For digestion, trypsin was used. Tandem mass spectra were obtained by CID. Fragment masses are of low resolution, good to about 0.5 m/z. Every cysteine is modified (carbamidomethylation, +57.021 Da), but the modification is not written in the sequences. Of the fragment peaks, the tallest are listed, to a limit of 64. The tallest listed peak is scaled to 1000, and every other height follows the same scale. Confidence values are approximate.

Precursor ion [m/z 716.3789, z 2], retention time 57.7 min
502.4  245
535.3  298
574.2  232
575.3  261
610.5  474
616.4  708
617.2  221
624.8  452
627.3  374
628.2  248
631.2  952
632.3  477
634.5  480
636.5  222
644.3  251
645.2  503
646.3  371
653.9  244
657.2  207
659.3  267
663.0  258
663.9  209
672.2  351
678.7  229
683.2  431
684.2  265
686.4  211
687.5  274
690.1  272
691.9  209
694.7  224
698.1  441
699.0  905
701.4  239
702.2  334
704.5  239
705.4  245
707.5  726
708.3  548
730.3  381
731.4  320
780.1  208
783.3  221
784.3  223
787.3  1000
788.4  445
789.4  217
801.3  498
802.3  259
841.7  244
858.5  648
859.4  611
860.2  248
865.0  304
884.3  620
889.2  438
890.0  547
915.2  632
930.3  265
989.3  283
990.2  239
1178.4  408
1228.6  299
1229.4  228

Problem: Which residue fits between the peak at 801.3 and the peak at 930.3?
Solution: The gap equals 129.0 and corresponds to glutamate (E), which has a residue mass of 129.0.

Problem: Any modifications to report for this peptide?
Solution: None.

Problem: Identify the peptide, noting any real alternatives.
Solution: TVLEMAGVENALGK
Confidence: 0.99

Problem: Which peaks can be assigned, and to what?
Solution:
y5	502.4
b5	574.2
y12++	616.4
y6	631.2
y6 M+1	632.3
b6	645.2
b7	702.2
parent-H2O++	707.5
y7	730.3
b8-H2O	783.3
y8	787.3
y8 M+1	788.4
b8	801.3
b8 M+1	802.3
y9	858.5
b9	930.3
y10	989.3
b12	1228.6
b12 M+1	1229.4

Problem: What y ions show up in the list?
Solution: y5, y6, y7, y8, y9, y10 and y12.

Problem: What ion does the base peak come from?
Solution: m/z 787.3 is due to y8, that is, the last 8 residues (GVENALGK), charge 1+.